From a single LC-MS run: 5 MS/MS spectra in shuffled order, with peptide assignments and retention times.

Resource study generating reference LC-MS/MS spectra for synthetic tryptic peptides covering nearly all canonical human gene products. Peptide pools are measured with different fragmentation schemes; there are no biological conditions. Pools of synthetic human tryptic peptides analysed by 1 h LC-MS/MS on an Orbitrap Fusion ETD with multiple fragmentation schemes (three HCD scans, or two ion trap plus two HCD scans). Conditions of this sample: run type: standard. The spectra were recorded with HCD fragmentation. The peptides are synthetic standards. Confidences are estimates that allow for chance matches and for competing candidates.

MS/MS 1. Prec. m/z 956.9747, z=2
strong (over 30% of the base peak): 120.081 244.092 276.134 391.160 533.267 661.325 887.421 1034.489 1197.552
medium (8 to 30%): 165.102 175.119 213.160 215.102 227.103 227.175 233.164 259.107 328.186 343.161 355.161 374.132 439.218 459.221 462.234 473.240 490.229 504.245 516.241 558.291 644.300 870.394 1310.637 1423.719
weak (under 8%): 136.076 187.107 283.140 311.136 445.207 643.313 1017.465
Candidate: FQDVLLYFPEQPSSSR
Chance of being right: 99%
Other candidates: nothing close
Annotation: 175.119 (y1), 533.267 (y5), 661.325 (y6), 887.421 (y8), 1034.489 (y9), 1197.552 (y10), 1310.637 (y11), 1423.719 (y12), 276.134 (b2), 391.160 (b3), 490.229 (b4), 516.241 (y5-NH3), 643.313 (y6-H2O), 644.300 (y6-NH3), 870.394 (y8-NH3), 1017.465 (y9-NH3), 259.107 (b2-NH3), 374.132 (b3-NH3), 462.234 (a4), 187.107 (int(DV-CO)), 213.160 (int(VL)), 215.102 (int(DV)), 227.103 (int(PE)), 227.175 (int(LL)), 244.092 (int(QD)), 311.136 (int(YF)), 328.186 (int(DVL)), 343.161 (int(QDV)), 355.161 (int(PEQ)), 120.081 (immonium F), 136.076 (immonium Y)
tR = 51.4 min

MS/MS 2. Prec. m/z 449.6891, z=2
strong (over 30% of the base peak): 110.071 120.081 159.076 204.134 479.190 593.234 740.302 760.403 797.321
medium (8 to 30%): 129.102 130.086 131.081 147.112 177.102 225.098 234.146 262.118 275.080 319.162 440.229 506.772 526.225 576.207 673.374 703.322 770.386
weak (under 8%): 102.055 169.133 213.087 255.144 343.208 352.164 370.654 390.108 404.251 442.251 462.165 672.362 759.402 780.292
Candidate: TGFNC[Carbamidomethyl]DGK
Chance of being right: 99%
Other candidates: nothing close
Annotation: 147.112 (y1), 204.134 (y2), 319.162 (y3), 479.190 (y4), 593.234 (y5), 740.302 (y6), 370.654 (y6 2+), 797.321 (y7), 159.076 (b2), 129.102 (y1-H2O), 130.086 (y1-NH3), 462.165 (y4-NH3), 576.207 (y5-NH3), 780.292 (y7-NH3), 131.081 (a2), 262.118 (int(FN)), 275.080 (int(NC[Carbamidomethyl])), 390.108 (int(NC[Carbamidomethyl]D)), 120.081 (immonium F)
tR = 15.3 min

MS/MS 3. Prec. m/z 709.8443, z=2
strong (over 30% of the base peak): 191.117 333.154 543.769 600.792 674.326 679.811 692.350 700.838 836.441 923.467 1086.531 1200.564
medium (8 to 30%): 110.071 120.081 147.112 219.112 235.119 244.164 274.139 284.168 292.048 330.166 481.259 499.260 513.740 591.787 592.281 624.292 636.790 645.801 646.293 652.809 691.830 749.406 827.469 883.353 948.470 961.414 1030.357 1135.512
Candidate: AFNYSSHLNTHK
Chance of being right: 99%
Other candidates: nothing close
Annotation: 147.112 (y1), 284.168 (y2), 499.260 (y4), 749.406 (y6), 836.441 (y7), 923.467 (y8), 1086.531 (y9), 543.769 (y9 2+), 1200.564 (y10), 600.792 (y10 2+), 674.326 (y11 2+), 219.112 (b2), 333.154 (b3), 1135.512 (b10), 636.790 (b11 2+), 591.787 (y10-H2O 2+), 592.281 (y10-NH3 2+), 191.117 (a2), 700.838 (precursor-H2O 2+), 110.071 (immonium H), 120.081 (immonium F)
tR = 24.2 min

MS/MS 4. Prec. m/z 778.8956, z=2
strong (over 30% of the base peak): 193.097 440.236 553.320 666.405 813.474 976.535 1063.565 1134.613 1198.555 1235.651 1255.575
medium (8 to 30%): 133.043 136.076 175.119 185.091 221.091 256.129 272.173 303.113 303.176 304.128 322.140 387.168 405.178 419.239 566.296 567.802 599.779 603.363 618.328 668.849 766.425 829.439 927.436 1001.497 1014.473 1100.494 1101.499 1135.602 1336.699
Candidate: GYTTASYFLLHQR
Chance of being right: 99%
Other candidates: nothing close
Annotation: 175.119 (y1), 303.176 (y2), 440.236 (y3), 553.320 (y4), 666.405 (y5), 813.474 (y6), 976.535 (y7), 1063.565 (y8), 1134.613 (y9), 567.802 (y9 2+), 1235.651 (y10), 618.328 (y10 2+), 1336.699 (y11), 668.849 (y11 2+), 221.091 (b2), 322.140 (b3), 304.128 (b3-H2O), 405.178 (b4-H2O), 193.097 (a2), 136.076 (immonium Y)
tR = 41.4 min

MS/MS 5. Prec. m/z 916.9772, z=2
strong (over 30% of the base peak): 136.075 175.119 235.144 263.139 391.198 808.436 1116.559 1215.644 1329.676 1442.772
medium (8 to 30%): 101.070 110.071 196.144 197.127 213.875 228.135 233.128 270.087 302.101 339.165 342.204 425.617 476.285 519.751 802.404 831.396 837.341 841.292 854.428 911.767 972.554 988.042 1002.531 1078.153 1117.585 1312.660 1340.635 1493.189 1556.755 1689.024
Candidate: YVQLNVGGSLYYTTVR
Chance of being right: 99%
Other candidates: nothing close
Annotation: 175.119 (y1), 476.285 (y4), 802.404 (y6), 1002.531 (y8), 1116.559 (y10), 1215.644 (y11), 1329.676 (y12), 1442.772 (y13), 263.139 (b2), 391.198 (b3), 1312.660 (y12-NH3), 1340.635 (b12-NH3), 235.144 (a2), 228.135 (int(VQ)), 101.070 (immonium Q), 136.075 (immonium Y)
tR = 45.3 min